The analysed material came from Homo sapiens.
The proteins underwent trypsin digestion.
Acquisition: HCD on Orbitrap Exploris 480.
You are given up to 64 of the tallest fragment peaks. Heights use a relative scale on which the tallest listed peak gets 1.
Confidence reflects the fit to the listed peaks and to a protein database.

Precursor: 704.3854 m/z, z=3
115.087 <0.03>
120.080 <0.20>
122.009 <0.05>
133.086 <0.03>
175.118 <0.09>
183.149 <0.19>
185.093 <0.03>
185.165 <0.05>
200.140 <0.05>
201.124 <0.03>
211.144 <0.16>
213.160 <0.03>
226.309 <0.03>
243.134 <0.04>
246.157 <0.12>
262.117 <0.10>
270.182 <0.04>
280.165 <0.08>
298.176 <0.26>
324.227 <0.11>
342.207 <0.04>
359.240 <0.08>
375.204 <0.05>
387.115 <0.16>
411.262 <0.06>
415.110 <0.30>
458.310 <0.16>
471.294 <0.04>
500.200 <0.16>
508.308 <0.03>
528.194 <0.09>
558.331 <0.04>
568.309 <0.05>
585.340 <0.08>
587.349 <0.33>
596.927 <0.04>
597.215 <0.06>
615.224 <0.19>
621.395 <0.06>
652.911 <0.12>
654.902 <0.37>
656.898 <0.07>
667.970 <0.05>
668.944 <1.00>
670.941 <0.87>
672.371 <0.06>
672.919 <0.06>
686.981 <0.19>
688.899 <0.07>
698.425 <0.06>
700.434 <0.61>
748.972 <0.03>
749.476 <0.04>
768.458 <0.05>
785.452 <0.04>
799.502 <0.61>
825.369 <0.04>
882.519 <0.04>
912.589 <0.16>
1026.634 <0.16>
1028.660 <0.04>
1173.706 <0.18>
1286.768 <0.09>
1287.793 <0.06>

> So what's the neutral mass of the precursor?
M = (m/z − 1.00728) × 3 = 2110.134 Da.

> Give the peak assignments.
y(1) +R 175.118, y(2) +A 246.157, y(3) +L 359.240, y(4) +V 458.310, y(5) +E 587.349, y(6) +L 700.434, y(7) +V 799.502, y(8) +I 912.589, y(9) +N 1026.634, y(10) +F 1173.706, y(11) +L 1286.768, y(13)^2 +PL 748.972, b(4) 415.110, b(5) +L 528.194, b(6) +S 615.224, b(8) +PL 825.369, y(6)-NH3^2 342.207, b(6)-H2O 597.215, a(4) 387.115, a(5) 500.200, internal-PL-CO 183.149, internal-SP 185.093, internal-IV-CO 185.165, internal-LS 201.124, internal-PL 211.144, internal-IV 213.160, internal-LE 243.134, internal-FN 262.117, internal-PLS-H2O 280.165, internal-PLS 298.176, internal-PLL 324.227, internal-LFN 375.204, internal-LSPL 411.262, internal-PLLF 471.294, internal-PLLFN 585.340, internal-PLSPLL 621.395, internal-PLLFNI 698.425, imm. F 120.080, y(13)^2 iso1 749.476

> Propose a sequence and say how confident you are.
* [-17.0265]-QGC[+45.9877]PLSPLLFNIVLEVLAR [99%]

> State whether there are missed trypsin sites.
The peptide contains none.

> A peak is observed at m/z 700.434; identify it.
The peak at m/z 700.434 comes from y(6), that is, the last 6 residues (LEVLAR), charge 1+.